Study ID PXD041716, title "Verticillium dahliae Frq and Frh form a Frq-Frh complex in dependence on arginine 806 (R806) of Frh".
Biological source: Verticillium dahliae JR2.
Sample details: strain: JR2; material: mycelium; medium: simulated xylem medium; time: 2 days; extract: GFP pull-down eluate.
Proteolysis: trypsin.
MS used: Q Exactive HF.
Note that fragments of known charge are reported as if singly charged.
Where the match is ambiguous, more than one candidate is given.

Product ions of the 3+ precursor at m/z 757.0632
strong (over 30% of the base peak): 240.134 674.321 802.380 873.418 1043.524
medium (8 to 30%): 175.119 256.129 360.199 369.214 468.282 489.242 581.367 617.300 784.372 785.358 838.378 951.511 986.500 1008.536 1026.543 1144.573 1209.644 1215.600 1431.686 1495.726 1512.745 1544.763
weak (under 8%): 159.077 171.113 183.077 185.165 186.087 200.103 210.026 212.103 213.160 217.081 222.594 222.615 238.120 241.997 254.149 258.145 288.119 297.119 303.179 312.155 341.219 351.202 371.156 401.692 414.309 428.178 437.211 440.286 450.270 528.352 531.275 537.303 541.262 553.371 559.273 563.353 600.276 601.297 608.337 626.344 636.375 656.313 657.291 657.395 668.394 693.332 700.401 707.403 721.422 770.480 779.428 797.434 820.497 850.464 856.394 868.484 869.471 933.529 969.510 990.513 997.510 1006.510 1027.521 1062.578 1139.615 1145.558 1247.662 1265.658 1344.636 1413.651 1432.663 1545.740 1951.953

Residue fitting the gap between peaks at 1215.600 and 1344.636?
Difference 129.036, in line with glutamate (E) (residue mass 129.043).

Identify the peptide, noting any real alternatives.
1) ASVPGTLVISEATGIAQGQEGQR, probability 0.99

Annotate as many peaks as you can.
873.42 y(8), 674.32 y(6), 802.38 y(7), 1043.52 y(10), 240.13 b(3)-H2O, 468.28 internal PGTLV, 581.37 internal PGTLVI, 360.20 y(3), 369.21 internal PGTL, 784.37 y(7)-H2O, 489.24 y(4), 1144.57 y(11), 785.36 y(7)-NH3, 986.50 y(9), 1215.60 y(12), 617.30 y(5), 1431.69 y(14), 256.13 internal PGT, 175.12 y(1), 1544.76 y(15), 238.12 internal PGT-H2O, 1344.64 y(13), 171.11 internal GI, 856.39 y(8)-NH3, 1006.51 y(20)²⁺, 200.10 internal AQ, 608.34 b(7)-H2O, 707.40 b(8)-H2O, 1265.66 b(14)-H2O, 437.21 y(8)²⁺, 159.08 b(2), 657.29 y(6)-NH3, 401.69 y(7)²⁺, 626.34 b(7), 997.51 y(20)-H2O²⁺, 186.09 internal QG, 258.15 b(3), 303.18 y(2), 288.12 internal SEA, 217.08 internal SE, 656.31 y(6)-H2O, 254.15 internal VPG, 820.50 b(9)-H2O, 185.17 internal LV-CO, 213.16 internal LV, 600.28 y(5)-NH3

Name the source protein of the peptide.
NADH:flavin oxidoreductase/NADH oxidase N-terminal domain-containing protein (BJF96_g4945, A0A2J8DC59), residues 51 to 73.

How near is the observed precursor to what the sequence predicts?
The expected m/z is 757.0643, making the error -1.4 ppm.

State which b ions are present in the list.
b2, b3 and b7.

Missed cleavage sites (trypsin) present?
Zero missed sites.